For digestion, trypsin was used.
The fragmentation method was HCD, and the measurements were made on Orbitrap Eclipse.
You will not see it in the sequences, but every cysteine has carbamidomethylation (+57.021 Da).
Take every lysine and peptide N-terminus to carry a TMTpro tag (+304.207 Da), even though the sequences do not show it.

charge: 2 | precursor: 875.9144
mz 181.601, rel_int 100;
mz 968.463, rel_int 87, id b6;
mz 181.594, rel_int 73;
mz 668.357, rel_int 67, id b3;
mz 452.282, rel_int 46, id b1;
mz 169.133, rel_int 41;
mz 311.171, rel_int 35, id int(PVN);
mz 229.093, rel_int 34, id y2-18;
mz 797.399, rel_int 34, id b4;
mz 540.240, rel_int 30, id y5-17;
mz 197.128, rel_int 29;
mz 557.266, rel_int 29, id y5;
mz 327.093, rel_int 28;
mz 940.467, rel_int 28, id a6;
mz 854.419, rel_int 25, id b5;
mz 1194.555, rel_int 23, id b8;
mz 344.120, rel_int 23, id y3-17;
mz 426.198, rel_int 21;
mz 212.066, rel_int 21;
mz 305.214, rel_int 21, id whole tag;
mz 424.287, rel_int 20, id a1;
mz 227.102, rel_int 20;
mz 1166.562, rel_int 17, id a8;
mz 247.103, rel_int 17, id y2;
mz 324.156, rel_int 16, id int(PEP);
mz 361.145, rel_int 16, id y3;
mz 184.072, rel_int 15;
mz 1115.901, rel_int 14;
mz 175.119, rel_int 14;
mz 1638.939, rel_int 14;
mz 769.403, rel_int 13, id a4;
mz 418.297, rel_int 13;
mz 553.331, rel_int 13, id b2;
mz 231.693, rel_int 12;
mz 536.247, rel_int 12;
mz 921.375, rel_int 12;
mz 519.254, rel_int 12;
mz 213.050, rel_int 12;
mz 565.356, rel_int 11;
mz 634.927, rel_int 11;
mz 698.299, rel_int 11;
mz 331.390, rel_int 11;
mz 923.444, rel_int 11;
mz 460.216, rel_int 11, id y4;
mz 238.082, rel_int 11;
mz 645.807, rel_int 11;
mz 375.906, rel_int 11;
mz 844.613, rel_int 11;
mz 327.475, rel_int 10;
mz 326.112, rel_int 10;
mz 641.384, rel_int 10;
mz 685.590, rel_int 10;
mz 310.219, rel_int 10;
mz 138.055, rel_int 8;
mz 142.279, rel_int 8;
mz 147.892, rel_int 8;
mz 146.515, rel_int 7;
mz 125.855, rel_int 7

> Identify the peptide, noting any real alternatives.
FTDEGNPEPVNNN
Match probability: 99%

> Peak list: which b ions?
b1, b2, b3, b4, b5, b6 and b8.

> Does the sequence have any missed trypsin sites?
Missed sites: 0.

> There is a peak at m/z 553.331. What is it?
Assignment for m/z 553.331: b2, i.e. the first 2 residues (FT), charge 1+.

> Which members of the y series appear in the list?
y2, y3, y4 and y5.